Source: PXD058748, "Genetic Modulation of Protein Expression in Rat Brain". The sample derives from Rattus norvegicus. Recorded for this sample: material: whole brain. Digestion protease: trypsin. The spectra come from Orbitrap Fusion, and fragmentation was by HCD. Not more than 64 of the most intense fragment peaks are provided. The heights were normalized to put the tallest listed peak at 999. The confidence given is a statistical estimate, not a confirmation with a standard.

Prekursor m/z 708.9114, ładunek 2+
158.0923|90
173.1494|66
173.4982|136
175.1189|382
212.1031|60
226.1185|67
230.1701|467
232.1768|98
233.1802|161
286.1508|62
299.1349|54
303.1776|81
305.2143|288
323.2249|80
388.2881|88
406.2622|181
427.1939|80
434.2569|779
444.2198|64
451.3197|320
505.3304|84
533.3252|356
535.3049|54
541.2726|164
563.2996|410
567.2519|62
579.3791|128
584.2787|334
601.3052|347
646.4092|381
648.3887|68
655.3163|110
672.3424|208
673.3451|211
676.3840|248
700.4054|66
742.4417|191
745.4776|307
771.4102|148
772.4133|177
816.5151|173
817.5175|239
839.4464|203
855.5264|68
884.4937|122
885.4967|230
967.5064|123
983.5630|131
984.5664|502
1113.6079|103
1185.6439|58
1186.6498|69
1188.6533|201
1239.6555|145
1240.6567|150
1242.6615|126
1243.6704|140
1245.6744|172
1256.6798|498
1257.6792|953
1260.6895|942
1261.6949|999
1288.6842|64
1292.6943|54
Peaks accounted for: {"175.1189": "y1", "303.1776": "y2", "601.3052": "y6", "672.3424": "y7", "771.4102": "y8", "884.4937": "y9", "983.5630": "y10", "434.2569": "b1", "533.3252": "b2", "646.4092": "b3", "745.4776": "b4", "816.5151": "b5", "158.0923": "y1-17", "286.1508": "y2-17", "584.2787": "y6-17", "655.3163": "y7-17", "406.2622": "a1", "505.3304": "a2", "212.1031": "int PGG", "226.1185": "int APG", "299.1349": "int PGGS", "427.1939": "int PGGSQ", "305.2143": "whole tag"}
Possible peptides:
#1 [TMTpro]-EVLVAPGGSQR: 99%
Modified residues: a TMTpro tag on the N-terminus | Monoisotopic mass: 1415.8057 Da | Error: +1.8 ppm | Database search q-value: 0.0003 | Measured neutral mass: 1415.808 Da